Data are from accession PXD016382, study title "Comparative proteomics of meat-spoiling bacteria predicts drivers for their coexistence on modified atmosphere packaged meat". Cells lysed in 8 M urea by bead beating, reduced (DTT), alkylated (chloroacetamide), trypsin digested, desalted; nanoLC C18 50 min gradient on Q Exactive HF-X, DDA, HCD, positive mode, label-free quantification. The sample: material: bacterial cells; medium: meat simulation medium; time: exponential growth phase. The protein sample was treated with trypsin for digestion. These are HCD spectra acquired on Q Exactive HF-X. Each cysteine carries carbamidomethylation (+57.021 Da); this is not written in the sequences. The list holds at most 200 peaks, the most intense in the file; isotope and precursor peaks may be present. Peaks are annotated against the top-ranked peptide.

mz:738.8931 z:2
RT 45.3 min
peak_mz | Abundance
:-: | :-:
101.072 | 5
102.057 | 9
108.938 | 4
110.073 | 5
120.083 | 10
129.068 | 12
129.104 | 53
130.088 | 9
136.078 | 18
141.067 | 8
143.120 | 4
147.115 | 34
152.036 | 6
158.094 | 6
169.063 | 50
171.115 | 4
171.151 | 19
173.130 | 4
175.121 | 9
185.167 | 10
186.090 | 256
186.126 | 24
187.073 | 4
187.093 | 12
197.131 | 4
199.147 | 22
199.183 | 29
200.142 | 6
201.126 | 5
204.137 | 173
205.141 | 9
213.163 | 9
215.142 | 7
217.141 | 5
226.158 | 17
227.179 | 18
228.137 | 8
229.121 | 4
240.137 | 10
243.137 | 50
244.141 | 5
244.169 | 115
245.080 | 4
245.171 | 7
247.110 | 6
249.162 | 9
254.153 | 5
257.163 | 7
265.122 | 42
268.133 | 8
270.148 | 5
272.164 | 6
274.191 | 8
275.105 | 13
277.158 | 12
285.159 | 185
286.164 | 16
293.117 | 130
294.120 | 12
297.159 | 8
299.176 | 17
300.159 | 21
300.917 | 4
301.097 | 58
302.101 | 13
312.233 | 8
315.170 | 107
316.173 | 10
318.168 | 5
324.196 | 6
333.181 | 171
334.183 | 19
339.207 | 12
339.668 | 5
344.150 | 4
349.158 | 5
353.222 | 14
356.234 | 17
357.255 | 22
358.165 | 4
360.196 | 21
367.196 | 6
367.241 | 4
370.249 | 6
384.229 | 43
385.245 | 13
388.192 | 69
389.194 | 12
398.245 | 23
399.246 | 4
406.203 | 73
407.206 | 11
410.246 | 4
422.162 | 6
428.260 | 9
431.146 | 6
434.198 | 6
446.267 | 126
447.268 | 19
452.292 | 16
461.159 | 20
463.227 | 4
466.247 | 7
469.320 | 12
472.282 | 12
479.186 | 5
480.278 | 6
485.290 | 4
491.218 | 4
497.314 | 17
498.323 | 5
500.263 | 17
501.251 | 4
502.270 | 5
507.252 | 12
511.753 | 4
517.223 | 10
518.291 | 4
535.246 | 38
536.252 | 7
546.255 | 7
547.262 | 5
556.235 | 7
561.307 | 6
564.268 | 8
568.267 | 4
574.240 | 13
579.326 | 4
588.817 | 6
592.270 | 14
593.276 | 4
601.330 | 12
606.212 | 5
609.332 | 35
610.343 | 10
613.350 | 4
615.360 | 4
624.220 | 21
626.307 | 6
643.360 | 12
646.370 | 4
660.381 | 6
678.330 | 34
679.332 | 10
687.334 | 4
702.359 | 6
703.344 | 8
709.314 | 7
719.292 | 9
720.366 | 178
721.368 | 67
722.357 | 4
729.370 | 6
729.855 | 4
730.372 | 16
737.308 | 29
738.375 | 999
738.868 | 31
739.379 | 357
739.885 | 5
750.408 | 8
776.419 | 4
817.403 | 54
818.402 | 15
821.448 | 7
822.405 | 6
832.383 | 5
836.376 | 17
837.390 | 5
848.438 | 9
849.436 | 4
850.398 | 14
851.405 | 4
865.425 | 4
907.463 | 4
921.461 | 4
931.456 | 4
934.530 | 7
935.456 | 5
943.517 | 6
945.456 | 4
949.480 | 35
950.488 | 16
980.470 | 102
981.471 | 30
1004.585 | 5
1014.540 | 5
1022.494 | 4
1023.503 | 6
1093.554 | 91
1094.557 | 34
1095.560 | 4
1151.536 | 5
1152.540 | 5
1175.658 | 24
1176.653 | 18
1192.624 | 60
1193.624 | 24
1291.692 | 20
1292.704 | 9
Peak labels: 101.072 is imm(Q), 102.057 is imm(E), 129.104 is y1-H2O, 130.088 is y1-NH3, 136.078 is imm(Y), 147.115 is y1, 158.094 is a2, 169.063 is b2-NH3, 186.090 is b2, 187.093 is b2 13C, 226.158 is y2-H2O, 244.169 is y2, 245.171 is y2 13C, 257.163 is a3, 268.133 is b3-NH3, 285.159 is b3, 286.164 is b3 13C, 312.233 is internal VVL, 356.234 is a4, 357.255 is y3, 358.165 is internal EDI, 384.229 is b4, 461.159 is internal SEED, 469.320 is a5, 472.282 is y4, 497.314 is b5, 601.330 is y5, 643.360 is b6-NH3, 660.381 is b6, 730.372 is y6, 817.403 is y7, 818.402 is y7 13C, 980.470 is y8, 981.471 is y8 13C, 1093.554 is y9, 1094.557 is y9 13C, 1095.560 is y9 13C2, 1192.624 is y10, 1193.624 is y10 13C, 1291.692 is y11, 1292.704 is y11 13C
Putative peptide: GQVVLYSEEDIPK
P(correct): 0.99
Also possible: n/a
Elemental formula: C66H105N15O23
Precursor error: +14.1 ppm
Matched intensity: 27%
Bond coverage: 11 of 12
Neutral mass: 1475.772 Da
Residues the ladder does not order: G1-Q2
Apparently also in the isolation window: DADEIIAHIPGNGR (2+), giving 175.121 is y1, 187.073 is b2, 302.101 is b3, 431.146 is b4, 500.263 is y5, 613.350 is y6, 750.408 is y7, 821.448 is y8, 934.530 is y9